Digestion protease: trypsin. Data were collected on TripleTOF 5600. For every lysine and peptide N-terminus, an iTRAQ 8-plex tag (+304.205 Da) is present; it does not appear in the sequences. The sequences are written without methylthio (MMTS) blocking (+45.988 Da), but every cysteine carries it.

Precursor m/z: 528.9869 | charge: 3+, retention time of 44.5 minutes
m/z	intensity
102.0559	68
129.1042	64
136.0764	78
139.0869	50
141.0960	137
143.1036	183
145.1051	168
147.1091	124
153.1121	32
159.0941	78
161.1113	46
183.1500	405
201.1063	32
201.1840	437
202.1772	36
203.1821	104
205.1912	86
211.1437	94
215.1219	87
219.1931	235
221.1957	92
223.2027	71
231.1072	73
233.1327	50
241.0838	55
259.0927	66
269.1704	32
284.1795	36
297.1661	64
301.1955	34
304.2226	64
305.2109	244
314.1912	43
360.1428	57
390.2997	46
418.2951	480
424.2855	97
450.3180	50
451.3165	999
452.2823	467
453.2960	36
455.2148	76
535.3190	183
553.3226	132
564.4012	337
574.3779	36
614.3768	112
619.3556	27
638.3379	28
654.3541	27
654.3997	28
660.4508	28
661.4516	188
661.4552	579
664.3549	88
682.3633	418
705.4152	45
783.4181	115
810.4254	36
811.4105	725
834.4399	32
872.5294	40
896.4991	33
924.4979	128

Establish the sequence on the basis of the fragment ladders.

From precursor m/z 528.9869 and charge 3+, the neutral mass comes to 1583.939 Da.

Reading from the C-terminal end, the y series starts at water plus a proton (19.018):
y1 451.3165: +432.2987 = K(+304.21)
y2 564.4012: +113.0847 = L/I
y3 661.4552: +97.0540 = P
From the final y ion to the full peptide (MH+): 923.49 = a gap (residues unknown)

Reading from the N-terminal end, the b series starts at a proton (1.007):
b1 452.2823: +451.2750 = F with the terminal +304.21
b2 553.3226: +101.0403 = T
b3 682.3633: +129.0407 = E
b4 811.4105: +129.0472 = E
b5 924.4979: +113.0874 = L/I
From the final b ion to the whole peptide (MH+ minus water): 642.44 = a gap (residues unknown)

Answer: the peptide is FTEEIPLK, with calculated mass 1583.938 Da. The steps do not tell L from I, so the letters chosen there are not shown by the ladders.

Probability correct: 99%
Annotated peaks: 102.0559 imm E | 183.1500 IP-CO internal | 211.1437 IP internal | 259.0927 EE internal | 305.2109 cleaved tag | 424.2855 a1 | 451.3165 y1 | 452.2823 b1 | 535.3190 b2-H2O | 553.3226 b2 | 564.4012 y2 | 661.4552 y3 | 664.3549 b3-H2O | 682.3633 b3 | 783.4181 a4 | 811.4105 b4 | 896.4991 a5 | 924.4979 b5